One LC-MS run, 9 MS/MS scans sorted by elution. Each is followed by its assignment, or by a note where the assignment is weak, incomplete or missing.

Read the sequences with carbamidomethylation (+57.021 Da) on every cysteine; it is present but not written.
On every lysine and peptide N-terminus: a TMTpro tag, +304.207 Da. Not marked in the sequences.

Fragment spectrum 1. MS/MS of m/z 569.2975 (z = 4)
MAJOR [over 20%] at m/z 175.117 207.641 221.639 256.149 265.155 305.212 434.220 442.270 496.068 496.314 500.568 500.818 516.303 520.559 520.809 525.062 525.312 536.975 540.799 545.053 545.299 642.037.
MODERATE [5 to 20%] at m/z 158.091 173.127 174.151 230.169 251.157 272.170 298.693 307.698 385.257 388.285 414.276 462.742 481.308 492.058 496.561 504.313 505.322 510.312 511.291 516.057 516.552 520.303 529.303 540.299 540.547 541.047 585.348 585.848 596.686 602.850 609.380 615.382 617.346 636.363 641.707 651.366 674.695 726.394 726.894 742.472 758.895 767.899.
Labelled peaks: none
Rank 1: no reliable match

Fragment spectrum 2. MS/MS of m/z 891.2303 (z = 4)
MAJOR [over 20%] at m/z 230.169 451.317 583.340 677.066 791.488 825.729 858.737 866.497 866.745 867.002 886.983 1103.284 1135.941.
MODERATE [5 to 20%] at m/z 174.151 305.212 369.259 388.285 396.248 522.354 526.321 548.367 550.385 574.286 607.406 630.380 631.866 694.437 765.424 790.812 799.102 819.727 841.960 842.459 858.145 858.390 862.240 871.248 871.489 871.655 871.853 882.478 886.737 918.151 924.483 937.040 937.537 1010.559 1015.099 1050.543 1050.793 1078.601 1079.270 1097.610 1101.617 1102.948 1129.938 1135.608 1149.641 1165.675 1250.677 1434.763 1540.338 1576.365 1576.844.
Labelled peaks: 451.317 = y1, 550.385 = y2, 607.406 = y3, 694.437 = y4, 791.488 = y5, 396.248 = y5++, 1078.601 = y8, 1149.641 = y9, 1250.677 = y10, 1434.763 = y12, 369.259 = b1++, 526.321 = b4++, 1165.675 = b6, 583.340 = b6++, 631.866 = b7++, 630.380 = b10+++, 1015.099 = b12-H3PO4++, 866.497 = precursor-H3PO4++++, 886.737 = precursor-NH3++++, 305.212 = cleaved tag, 866.745 = precursor-H3PO4++++ isotope, 867.002 = precursor-H3PO4++++ 2nd isotope, 886.983 = precursor-NH3++++ isotope
Rank 1: KGEQGGPPPKAS(ph)PSTAGETPSGVK via the M+1 peak
Match probability: 99%

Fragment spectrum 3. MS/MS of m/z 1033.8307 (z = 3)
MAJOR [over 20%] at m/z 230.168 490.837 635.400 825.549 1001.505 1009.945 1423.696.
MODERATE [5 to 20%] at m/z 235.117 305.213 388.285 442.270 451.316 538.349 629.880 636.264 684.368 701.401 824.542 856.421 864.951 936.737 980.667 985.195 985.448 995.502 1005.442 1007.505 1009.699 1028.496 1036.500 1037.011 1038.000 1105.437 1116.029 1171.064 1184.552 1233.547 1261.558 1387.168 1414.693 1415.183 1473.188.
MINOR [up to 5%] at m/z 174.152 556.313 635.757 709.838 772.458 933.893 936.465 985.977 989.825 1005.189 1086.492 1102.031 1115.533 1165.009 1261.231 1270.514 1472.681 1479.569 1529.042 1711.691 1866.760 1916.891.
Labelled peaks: 451.316 = y1, 538.349 = y2, 635.400 = y3, 772.458 = y4, 824.542 = b2, 1115.533 = b14-H3PO4++, 305.213 = cleaved tag
Rank 1: SKYGLQDS(ph)DEEEEEHPSK
Match probability: 60%
Next best: SKY(ph)GLQDSDEEEEEHPSK (15%)

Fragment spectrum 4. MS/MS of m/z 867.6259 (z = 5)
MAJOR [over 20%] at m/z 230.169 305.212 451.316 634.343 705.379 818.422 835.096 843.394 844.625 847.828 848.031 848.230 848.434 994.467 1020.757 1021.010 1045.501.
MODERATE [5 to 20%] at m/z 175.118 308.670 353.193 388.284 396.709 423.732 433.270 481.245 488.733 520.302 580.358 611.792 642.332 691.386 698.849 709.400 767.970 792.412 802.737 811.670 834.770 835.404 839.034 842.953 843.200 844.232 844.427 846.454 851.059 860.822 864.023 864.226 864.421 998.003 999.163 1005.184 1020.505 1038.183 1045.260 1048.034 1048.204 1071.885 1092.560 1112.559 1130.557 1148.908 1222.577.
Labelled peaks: 451.316 = y1, 580.358 = y2, 709.400 = y3, 846.454 = y4, 423.732 = y4++, 481.245 = y5++, 642.332 = y11+++, 433.270 = b1, 520.302 = b2, 634.343 = b3, 705.379 = b4, 792.412 = b5, 994.467 = b7, 1222.577 = b9, 691.386 = y3-H2O, 1045.501 = y6-NH3, 1048.034 = y13-H3PO4++, 998.003 = b13-NH3++, 1112.559 = b15-H2O++, 847.828 = precursor-H3PO4^5, 864.023 = precursor-NH3^5, 305.212 = cleaved tag, 848.031 = precursor-H3PO4^5 isotope, 848.230 = precursor-H3PO4^5 2nd isotope, 848.434 = precursor-H3PO4^5 3rd isotope, 864.226 = precursor-NH3^5 isotope, 864.421 = precursor-NH3^5 2nd isotope
Rank 1: QSNASSDVEVEEKETS(ph)VSKEDTDHEEK via the M+1 peak
Match probability: 40%
Next best: QSNASSDVEVEEKETSVS(ph)KEDTDHEEK via the M+1 peak (30%); QSNASSDVEVEEKET(ph)SVSKEDTDHEEK via the M+1 peak (20%); QSNASSDVEVEEKETSVSKEDT(ph)DHEEK via the M+1 peak (10%)

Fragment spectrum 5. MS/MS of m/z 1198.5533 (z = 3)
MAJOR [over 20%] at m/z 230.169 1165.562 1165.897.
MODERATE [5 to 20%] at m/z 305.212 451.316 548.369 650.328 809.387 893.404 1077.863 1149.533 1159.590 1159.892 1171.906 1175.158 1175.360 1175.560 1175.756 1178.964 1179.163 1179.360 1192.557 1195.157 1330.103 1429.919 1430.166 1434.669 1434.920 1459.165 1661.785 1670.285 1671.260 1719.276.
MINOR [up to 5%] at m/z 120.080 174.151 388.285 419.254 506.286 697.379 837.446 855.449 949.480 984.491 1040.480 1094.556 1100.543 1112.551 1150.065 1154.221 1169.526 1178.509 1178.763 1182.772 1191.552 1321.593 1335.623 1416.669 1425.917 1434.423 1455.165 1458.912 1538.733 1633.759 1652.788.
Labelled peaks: 451.316 = y1, 697.379 = y3, 855.449 = y5, 984.491 = y6, 1112.551 = y7, 837.446 = y9++, 1094.556 = y14++, 419.254 = b1, 506.286 = b2, 809.387 = b5, 1150.065 = y15-H2O++, 1538.733 = y23-H3PO4++, 1178.509 = b9-H3PO4, 1165.562 = precursor-H3PO4+++, 1192.557 = precursor-NH3+++, 305.212 = cleaved tag, 1165.897 = precursor-H3PO4+++ isotope
Rank 1: NSSTDQGS(ph)DEEGSLQKEQESAMDK via the M+1 peak
Match probability: 50%
Next best: NSSTDQGSDEEGS(ph)LQKEQESAMDK via the M+1 peak (30%); NSSTDQGS(ph)DEEGSLQ(deam)KEQESAMDK (5%)

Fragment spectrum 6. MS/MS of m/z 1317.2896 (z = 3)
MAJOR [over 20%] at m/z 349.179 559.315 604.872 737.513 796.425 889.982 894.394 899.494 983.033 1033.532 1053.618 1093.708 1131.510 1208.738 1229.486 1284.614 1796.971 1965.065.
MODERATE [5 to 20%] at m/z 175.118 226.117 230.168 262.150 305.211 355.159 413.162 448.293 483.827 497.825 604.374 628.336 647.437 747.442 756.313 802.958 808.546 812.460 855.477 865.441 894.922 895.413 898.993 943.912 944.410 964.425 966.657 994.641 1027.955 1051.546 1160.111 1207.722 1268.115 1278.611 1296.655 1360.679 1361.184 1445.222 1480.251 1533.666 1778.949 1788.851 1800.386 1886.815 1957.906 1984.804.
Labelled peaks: 175.118 = y1, 262.150 = y2, 349.179 = y3, 559.315 = y5, 894.394 = y8, 1229.486 = y11, 1984.804 = y18, 737.513 = b1, 808.546 = b2, 448.293 = b3++, 994.641 = b4, 497.825 = b4++, 1093.708 = b5, 1208.738 = b6, 604.872 = b6++, 747.442 = b9++, 855.477 = b11++, 1796.971 = b12, 898.993 = b12++, 1965.065 = b14, 983.033 = b14++, 1160.111 = b17++, 1296.655 = b20++, 1360.679 = b21++, 628.336 = y6-H3PO4, 796.425 = y8-H3PO4, 1131.510 = y11-H3PO4, 1886.815 = y18-H3PO4, 943.912 = y18-H3PO4++, 1027.955 = y20-H3PO4++, 802.958 = b10-H2O++, 1778.949 = b12-H2O, 889.982 = b12-H2O++, 966.657 = a4, 226.117 = int. PQ, 355.159 = int. PQE, 305.211 = cleaved tag, 899.494 = b12++ isotope, 944.410 = y18-H3PO4++ isotope, 1361.184 = b21++ isotope
Rank 1: KASVVDPSTESSPAPQEGSEQPAS(ph)PAS(ph)PLSSR via the M+1 peak
Match probability: 98%

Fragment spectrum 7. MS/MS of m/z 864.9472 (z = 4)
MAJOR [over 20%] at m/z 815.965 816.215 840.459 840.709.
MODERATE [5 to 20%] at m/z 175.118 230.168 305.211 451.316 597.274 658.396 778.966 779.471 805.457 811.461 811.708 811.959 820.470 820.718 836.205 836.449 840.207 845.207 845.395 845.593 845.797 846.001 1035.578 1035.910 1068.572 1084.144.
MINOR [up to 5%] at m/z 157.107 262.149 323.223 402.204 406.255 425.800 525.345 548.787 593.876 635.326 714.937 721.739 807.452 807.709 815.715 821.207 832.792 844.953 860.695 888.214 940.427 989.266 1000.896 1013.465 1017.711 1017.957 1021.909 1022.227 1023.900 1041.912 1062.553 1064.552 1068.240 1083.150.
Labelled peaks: 175.118 = y1, 262.149 = y2, 425.800 = b2++, 525.345 = b5++, 593.876 = b6++, 658.396 = b7++, 714.937 = b8++, 778.966 = b9++, 1083.150 = b15++, 157.107 = y1-H2O, 402.204 = y4-H3PO4, 597.274 = y10-H3PO4++, 840.207 = precursor-H3PO4++++, 305.211 = cleaved tag, 779.471 = b9++ isotope, 840.459 = precursor-H3PO4++++ isotope, 840.709 = precursor-H3PO4++++ 2nd isotope
Rank 1: KLAAGHELQPLAIVDQRPSS(ph)RAS(ph)SR via the M+1 peak
Match probability: 30%
Next best: KLAAGHELQPLAIVDQRPS(ph)SRAS(ph)SR via the M+1 peak (30%); KLAAGHELQPLAIVDQRPS(ph)S(ph)RASSR via the M+1 peak (10%); KLAAGHELQPLAIVDQRPSS(ph)RASS(ph)R via the M+1 peak (5%)

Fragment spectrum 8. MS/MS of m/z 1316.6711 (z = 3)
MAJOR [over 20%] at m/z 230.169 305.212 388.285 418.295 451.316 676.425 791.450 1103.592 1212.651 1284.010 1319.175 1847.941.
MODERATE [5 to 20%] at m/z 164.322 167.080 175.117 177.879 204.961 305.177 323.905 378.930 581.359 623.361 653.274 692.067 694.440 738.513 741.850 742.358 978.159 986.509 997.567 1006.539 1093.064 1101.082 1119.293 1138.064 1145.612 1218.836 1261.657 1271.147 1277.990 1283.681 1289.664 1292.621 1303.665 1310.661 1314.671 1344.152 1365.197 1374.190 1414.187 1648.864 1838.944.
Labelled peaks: 451.316 = y1, 623.361 = y3, 791.450 = y5, 1006.539 = y8, 1103.592 = y9, 1261.657 = y11, 1319.175 = y23++, 418.295 = b1, 581.359 = b2, 694.440 = b3, 676.425 = b3-H2O, 1212.651 = b8-H3PO4, 1292.621 = b8-H2O, 1101.082 = b15-H3PO4++, 1414.187 = b22-NH3++, 1310.661 = precursor-NH3+++, 305.212 = cleaved tag
Rank 1: IYIS(ph)NTFSPSKAEGDSAGTAGTPGGTPAGDK via the M+1 peak
Match probability: 45%
Next best: IYISNTFS(ph)PSKAEGDSAGTAGTPGGTPAGDK via the M+1 peak (25%); IYISNT(ph)FSPSKAEGDSAGTAGTPGGTPAGDK via the M+1 peak (20%)

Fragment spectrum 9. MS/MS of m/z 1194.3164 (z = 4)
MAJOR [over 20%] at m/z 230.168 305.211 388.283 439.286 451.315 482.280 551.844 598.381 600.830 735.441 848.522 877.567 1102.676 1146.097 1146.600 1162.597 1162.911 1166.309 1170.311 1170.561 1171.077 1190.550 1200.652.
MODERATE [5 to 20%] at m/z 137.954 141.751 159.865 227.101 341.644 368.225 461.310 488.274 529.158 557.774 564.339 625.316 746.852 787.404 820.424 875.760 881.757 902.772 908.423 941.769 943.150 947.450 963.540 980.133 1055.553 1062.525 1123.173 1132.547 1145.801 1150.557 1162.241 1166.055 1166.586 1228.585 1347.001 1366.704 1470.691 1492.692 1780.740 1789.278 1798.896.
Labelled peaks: 451.315 = y1, 598.381 = y2, 1055.553 = y6, 1166.586 = y14++, 980.133 = y20+++, 1492.692 = b10, 305.211 = cleaved tag
Rank 1: ETEQPEETFPNTETN(deam)GEFGKRPAEDM(ox)EEEQAFK
Match probability: 35%
Next best: ETEQPEETFPNTETNGEFGKRPAEDM(ox)EEEQAFK via the M+1 peak (20%); ETEQPEETFPN(deam)TETNGEFGKRPAEDM(ox)EEEQAFK (5%)

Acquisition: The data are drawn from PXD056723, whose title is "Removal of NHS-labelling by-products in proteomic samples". Species listed for the study: Homo sapiens and Bos taurus. The study develops a post-labelling treatment to reverse over-labelling of serine, threonine and tyrosine residues by NHS-ester isobaric (TMT) reagents, aiming to improve identification and quantitation. A BSA/casein digest was treated with methanol, ammonium hydroxide, hydroxylamine or methylamine, and TMTpro-labelled Expi293 human cell peptides were quenched with Tris, hydroxylamine or methylamine, then pooled and phospho-enriched to test compatibility with phosphopeptides. Tryptic digests labelled with TMTpro, quenched/treated with Tris, hydroxylamine or methylamine (or methanol, ammonium hydroxide for protein mix, 3 h); channels pooled and phosphopeptides enriched with magnetic Zr IMAC beads; LC-MS/MS on Orbitrap Ascend. enzyme=trypsin. Acquisition details: instrument Orbitrap Ascend, fragmentation HCD.